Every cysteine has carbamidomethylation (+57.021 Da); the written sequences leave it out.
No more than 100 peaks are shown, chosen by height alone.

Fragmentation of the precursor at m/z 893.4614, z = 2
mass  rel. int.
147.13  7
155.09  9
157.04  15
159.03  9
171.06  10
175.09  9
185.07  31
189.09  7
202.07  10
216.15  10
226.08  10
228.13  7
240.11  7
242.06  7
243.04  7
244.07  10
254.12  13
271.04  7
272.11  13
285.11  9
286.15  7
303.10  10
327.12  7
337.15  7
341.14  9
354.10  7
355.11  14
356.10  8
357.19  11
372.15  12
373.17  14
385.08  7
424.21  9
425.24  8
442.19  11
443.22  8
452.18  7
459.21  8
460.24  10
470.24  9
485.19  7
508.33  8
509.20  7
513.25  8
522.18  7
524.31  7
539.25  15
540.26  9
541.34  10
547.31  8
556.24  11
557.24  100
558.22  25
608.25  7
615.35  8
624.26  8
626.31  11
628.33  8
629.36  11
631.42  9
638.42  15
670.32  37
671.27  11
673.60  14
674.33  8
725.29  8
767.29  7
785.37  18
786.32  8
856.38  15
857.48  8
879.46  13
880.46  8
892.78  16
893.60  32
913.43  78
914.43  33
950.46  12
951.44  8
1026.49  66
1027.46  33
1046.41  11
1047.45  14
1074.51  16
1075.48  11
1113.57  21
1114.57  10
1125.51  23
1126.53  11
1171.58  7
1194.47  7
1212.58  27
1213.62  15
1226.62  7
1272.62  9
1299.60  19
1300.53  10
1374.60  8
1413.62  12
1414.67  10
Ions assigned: y1 at 155.09, y2 at 286.15, y4 at 460.24, y5 at 557.24, y6 at 670.32, y7 at 785.37, y8 at 856.38, y9 at 913.43, y10 at 1026.49, y11 at 1125.51, y12 at 1212.58, y13 at 1299.60, y14 at 1413.62, b2 at 185.07, b3 at 272.11, y4-H2O at 442.19, y5-H2O at 539.25, y7-H2O at 767.29, b3-H2O at 254.12, b5-NH3 at 470.24, b6-H2O at 556.24, a2 at 157.04, a3 at 244.07, a5 at 459.21, b4-H2O or y3-H2O at 355.11, y3 or b4 at 373.17, y5+i at 558.22, y6+i at 671.27, y7+i at 786.32, y8+i at 857.48, y9+i at 914.43, y10+i at 1027.46, y11+i at 1126.53, y12+i at 1213.62, y13+i at 1300.53, y14+i at 1414.67
Interpretation: LASTNSSVLGADLPSSMK[+8.0142] (prob. 99%)
Chemical formula: C68[13C]6H128N18[15N]2O28S
Mass error: +0.7 ppm
Protein's organism: Homo sapiens
Order not fixed by the main ion series: L1-A2

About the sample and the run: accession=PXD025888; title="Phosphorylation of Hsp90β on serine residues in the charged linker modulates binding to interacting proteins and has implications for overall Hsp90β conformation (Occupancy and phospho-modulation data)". Taxon: Homo sapiens. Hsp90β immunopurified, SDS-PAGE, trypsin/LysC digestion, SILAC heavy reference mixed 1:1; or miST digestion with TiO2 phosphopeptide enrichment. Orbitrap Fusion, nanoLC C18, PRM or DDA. Acquisition was done on Orbitrap Fusion. Fragment masses are of low resolution, good to about 0.5 m/z.